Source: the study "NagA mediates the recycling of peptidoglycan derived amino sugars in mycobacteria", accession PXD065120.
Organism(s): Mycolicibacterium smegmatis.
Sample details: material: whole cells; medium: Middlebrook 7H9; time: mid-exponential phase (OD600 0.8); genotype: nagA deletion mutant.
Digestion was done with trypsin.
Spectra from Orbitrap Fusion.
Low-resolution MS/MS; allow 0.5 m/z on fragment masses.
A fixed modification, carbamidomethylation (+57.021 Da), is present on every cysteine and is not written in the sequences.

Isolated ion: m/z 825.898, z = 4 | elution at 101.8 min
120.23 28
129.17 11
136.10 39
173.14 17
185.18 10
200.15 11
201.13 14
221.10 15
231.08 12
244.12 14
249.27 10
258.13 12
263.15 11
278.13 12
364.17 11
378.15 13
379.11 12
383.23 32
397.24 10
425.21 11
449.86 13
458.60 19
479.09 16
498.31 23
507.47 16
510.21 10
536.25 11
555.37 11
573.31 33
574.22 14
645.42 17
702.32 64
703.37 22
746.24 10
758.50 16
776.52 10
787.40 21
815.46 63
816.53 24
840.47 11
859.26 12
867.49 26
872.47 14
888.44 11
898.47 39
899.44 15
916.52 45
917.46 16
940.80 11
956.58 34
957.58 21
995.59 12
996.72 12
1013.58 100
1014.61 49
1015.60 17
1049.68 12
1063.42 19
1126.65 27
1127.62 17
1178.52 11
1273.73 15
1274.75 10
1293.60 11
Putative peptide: ERATDELTFDDQSLEGGYFIGPTLFDHVK 99%
Modifications: none; Molecular formula: C148H218N36O50; Theoretical neutral mass: 3299.5623 Da; Share of listed intensity explained: 65%; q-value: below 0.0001; Protein: methylmalonate-semialdehyde dehydrogenase (CoA acylating) (mmsA, I7F8Q0); Location: 354-382; Taxon: Mycolicibacterium smegmatis; Observed mass: 3299.563 Da
Peak annotations:
ion	m/z
immonium F	120.23
y1-18	129.17
immonium Y	136.10
a2	258.13
y3	383.23
y4	498.31
y9^2+	507.47
b5	573.31
b5 13C	574.22
y5	645.42
b6	702.32
b6 13C	703.37
y6	758.50
a7	787.40
b7	815.46
b7 13C	816.53
y15^2+	840.47
b8-18	898.47
b8	916.52
b8 13C	917.46
y17^2+	940.80
y8	956.58
y8 13C	957.58
y9-18 or y18-18^2+	995.59
y9	1013.58
b9	1063.42
y10	1126.65
y10 13C	1127.62
b10	1178.52
y11	1273.73
y11 13C	1274.75
b11	1293.60